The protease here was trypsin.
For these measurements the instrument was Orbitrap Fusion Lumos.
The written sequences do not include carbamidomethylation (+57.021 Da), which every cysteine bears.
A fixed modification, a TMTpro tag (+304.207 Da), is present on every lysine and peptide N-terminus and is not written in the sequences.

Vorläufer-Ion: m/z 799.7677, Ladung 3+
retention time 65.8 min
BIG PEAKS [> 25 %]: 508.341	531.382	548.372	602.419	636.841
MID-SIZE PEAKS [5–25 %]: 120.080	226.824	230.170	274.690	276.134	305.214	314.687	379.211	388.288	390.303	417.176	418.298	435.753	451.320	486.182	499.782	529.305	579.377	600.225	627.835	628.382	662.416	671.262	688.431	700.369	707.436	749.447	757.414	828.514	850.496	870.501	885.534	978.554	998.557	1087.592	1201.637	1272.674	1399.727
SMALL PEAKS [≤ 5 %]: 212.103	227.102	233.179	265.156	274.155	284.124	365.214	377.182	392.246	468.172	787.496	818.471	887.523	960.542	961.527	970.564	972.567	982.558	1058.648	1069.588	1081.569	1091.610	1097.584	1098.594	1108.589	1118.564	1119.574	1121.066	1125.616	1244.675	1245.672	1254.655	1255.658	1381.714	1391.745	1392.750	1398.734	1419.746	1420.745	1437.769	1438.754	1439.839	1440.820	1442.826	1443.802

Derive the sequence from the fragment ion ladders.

The neutral mass of the precursor (m/z 799.7677, 3+) is 2396.281 Da.

y series, C-terminal end first, starting from the mass of water plus a proton (19.018):
y1 451.320: +432.302 = K(+304.21)
y2 548.372: +97.052 = P
y3 662.416: +114.044 = N
y4 749.447: +87.031 = S
y5 850.496: +101.049 = T
y6 978.554: +128.058 = Q
y7 1125.616: +147.062 = F
Beyond the last y ion, up to the whole peptide (MH+): 1271.67 = an unresolved gap

b ions: N-terminus first, starting mass one proton (1.007):
b1 418.298: +417.291 = L/I with the terminal +304.21
b2 531.382: +113.084 = L/I
b3 602.419: +71.037 = A
b5 828.514: +226.095 = maybe E + P; order not shown
b6 885.534: +57.020 = G
b7 972.567: +87.033 = S
b8 1087.592: +115.025 = D
b9 1201.637: +114.045 = N
b10 1272.674: +71.037 = A
b11 1419.746: +147.072 = F

Putting the steps together: LLA[226.095]GSDNAFQTSNPK. This is not a full sequence. L = Leu or Ile.

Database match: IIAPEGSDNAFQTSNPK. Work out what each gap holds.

- PE: calculated 226.095, observed 226.095
Peptide mass: 2396.283 Da (calculated).

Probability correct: 99%
Fragment annotation: 451.320 (y1+) | 548.372 (y2+) | 274.690 (y2++) | 662.416 (y3+) | 749.447 (y4+) | 850.496 (y5+) | 978.554 (y6+) | 1125.616 (y7+) | 418.298 (b1+) | 531.382 (b2+) | 602.419 (b3+) | 828.514 (b5+) | 885.534 (b6+) | 972.567 (b7+) | 1087.592 (b8+) | 1201.637 (b9+) | 1272.674 (b10+) | 1419.746 (b11+) | 960.542 (y6-H2O+) | 961.527 (y6-NH3+) | 1108.589 (y7-NH3+) | 1069.588 (b8-H2O+) | 1254.655 (b10-H2O+) | 1255.658 (b10-NH3+) | 390.303 (a1+) | 1244.675 (a10+) | 1391.745 (a11+) | 212.103 (internal NP) | 227.102 (internal PE) | 276.134 (internal FQ) | 284.124 (internal PEG) | 377.182 (internal FQT) | 486.182 (internal PEGSD) | 600.225 (internal PEGSDN) | 120.080 (imm. F) | 305.214 (tag ion) | 1245.672 (a10+ iso1) | 1392.750 (a11+ iso1) | 1420.745 (b11+ iso1)